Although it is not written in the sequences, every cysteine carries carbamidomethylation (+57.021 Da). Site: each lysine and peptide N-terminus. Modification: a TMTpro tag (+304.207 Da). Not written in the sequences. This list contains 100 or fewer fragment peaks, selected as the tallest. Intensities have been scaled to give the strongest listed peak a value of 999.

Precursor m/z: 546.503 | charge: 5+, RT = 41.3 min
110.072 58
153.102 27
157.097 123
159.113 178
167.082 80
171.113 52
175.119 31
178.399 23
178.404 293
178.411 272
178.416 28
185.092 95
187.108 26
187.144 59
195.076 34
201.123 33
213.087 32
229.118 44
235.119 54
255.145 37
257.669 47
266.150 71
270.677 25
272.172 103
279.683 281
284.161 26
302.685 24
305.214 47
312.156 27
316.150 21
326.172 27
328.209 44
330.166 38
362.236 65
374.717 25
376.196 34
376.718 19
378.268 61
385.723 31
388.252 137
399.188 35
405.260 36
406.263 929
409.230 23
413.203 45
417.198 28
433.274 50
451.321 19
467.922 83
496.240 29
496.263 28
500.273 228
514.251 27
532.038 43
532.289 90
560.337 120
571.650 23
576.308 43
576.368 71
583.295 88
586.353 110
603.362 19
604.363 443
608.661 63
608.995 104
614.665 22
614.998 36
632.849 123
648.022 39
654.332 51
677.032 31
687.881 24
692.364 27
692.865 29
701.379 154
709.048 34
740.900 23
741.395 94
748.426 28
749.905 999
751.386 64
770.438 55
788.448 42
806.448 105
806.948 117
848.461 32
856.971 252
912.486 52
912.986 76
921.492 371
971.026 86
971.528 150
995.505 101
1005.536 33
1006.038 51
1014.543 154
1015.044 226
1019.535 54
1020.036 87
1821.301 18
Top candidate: TPTPSVETLPHLRPFPASSHPR - secure
Modifications: only the fixed ones; Chemical formula: C117[13C]7H195N33[15N]2O34; Share of listed intensity explained: 74%; Bonds covered: 19 of 21; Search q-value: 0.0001; From protein: Calmodulin-regulated spectrin-associated protein 1 (CAMSAP1, Q5T5Y3); Location: 1122-1143; Organism: Homo sapiens; Observed mass: 2727.479 Da; Order not shown by the fragments: P2-T3, P14-F15
Ion assignments:
immonium H 110.072
internal PS-28 157.097
internal SV-28 159.113
internal PS-18 167.082
y1 175.119
internal PS 185.092
internal SV 187.108
internal VE-28 201.123
internal VE 229.118
internal PH 235.119
y2-17 255.145
internal PSV-18 266.150
y2 272.172
internal PSV 284.161
tag ion 305.214
internal VET-18 312.156
internal SVE 316.150
internal VET 330.166
y7(2+) 376.196
a1 378.268
b1 406.263
y3 409.230
internal PSVE 413.203
internal SVET 417.198
y12(3+) 467.922
y4 496.263
y13(3+) 500.273
internal PSVET 514.251
y15(3+) 571.650
y10(2+) 576.308
a3 576.368
y5 583.295
b3-18 586.353
b3 604.363
y16(3+) 614.665
y16(3+) isotope 614.998
y11(2+) 632.849
y6 654.332
y12-17(2+) 692.865
y12(2+) 701.379
y19(3+) 709.048
y13-18(2+) 740.900
y13-17(2+) 741.395
internal PHLRPF 748.426
y13(2+) 749.905
y7 751.386
b5-18 770.438
b5 788.448
y14(2+) 806.448
y14(2+) isotope 806.948
y15-17(2+) 848.461
y15(2+) 856.971
y16-18(2+) 912.486
y16-17(2+) 912.986
y16(2+) 921.492
y17(2+) 971.026
y17(2+) isotope 971.528
y9 995.505
y18-18(2+) 1005.536
y18-17(2+) 1006.038
y18(2+) 1014.543
y18(2+) isotope 1015.044

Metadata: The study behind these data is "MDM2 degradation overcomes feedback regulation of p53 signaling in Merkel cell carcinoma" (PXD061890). Species sampled: Homo sapiens. Digest: trypsin. Instrument: Orbitrap Fusion Lumos (fragmentation by HCD).